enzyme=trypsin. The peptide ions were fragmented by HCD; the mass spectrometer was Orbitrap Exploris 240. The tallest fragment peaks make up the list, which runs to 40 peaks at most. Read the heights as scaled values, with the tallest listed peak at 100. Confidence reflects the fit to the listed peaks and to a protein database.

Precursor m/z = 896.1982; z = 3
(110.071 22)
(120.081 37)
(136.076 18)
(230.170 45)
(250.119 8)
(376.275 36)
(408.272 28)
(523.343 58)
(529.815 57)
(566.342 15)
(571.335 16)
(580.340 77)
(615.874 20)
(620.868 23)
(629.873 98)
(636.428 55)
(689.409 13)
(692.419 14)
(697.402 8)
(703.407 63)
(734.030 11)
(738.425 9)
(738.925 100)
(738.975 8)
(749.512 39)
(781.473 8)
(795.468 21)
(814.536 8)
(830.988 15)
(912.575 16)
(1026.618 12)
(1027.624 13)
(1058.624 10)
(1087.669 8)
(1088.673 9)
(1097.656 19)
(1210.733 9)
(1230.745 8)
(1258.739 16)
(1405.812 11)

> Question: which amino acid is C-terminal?
Lysine, symbol K.

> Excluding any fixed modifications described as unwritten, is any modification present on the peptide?
Yes. Present: a TMT 6/10/11-plex tag on the N-terminus, a TMT 6/10/11-plex tag on K1 and a TMT 6/10/11-plex tag on K17.

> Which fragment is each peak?
y1 +K[+229.1629] 376.275, y2 +F 523.343, y3 +L 636.428, y4 +I 749.512, y5 +Y 912.575, y6 +N 1026.618, y7 +A 1097.656, y8 +L 1210.733, b3^2 +[+229.1629]-K[+229.1629]LD 408.272, b5 +QD 1058.624, b5^2 529.815, b6^2 +T 580.340, b7 +V 1258.739, b7^2 629.873, b8 +F 1405.812, b8^2 703.407, b9^2 +A 738.925, b10^2 +L 795.468, b11^2 +A 830.988, b6-18^2 571.335, b7-18^2 620.868, a7 1230.745, immonium F 120.081, immonium Y 136.076, intact tag 230.170, y6 isotope 1027.624

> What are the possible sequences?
{"[+229.1629]-K[+229.1629]LDQDTVFALANYILFK[+229.1629]": "99%"}

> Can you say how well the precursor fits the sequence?
Theoretical m/z 896.1977; mass error +0.5 ppm.